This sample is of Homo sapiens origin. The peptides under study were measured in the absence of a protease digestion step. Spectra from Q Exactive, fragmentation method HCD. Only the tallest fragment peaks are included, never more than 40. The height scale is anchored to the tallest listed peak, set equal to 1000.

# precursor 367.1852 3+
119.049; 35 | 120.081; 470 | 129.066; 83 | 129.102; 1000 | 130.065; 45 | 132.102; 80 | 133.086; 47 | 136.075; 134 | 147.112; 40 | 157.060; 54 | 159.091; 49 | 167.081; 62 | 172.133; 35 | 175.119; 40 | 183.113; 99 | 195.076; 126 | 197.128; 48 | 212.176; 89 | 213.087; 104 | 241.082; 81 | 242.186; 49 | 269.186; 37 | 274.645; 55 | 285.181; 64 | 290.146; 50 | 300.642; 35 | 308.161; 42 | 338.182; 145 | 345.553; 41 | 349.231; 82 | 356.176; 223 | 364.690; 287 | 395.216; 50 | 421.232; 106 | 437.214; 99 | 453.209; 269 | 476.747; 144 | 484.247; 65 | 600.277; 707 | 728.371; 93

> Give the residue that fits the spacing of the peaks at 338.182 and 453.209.
Between the peaks lies a gap of 115.027, matching aspartate (D), for which the residue mass is 115.027.

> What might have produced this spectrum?
EELKFDRY (confident)

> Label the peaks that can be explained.
338.182 → y2
453.209 → y3
600.277 → y4
300.642 → y4++
728.371 → y5
364.690 → y5++
421.232 → y6++
356.176 → y5-NH3++
476.747 → y7-H2O++
241.082 → b2-H2O
242.186 → int LK
120.081 → imm. F
136.075 → imm. Y

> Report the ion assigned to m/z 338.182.
m/z 338.182 corresponds to y2, i.e. the last 2 residues (RY), charge 1+.

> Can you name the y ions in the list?
y2, y3, y4, y5 and y6.

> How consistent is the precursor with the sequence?
The theoretical value, m/z 367.1855, yields a relative error of -0.7 ppm.

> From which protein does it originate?
Protein HTATIP2 (HTATIP2, Q9BUP3), residues 155 to 162.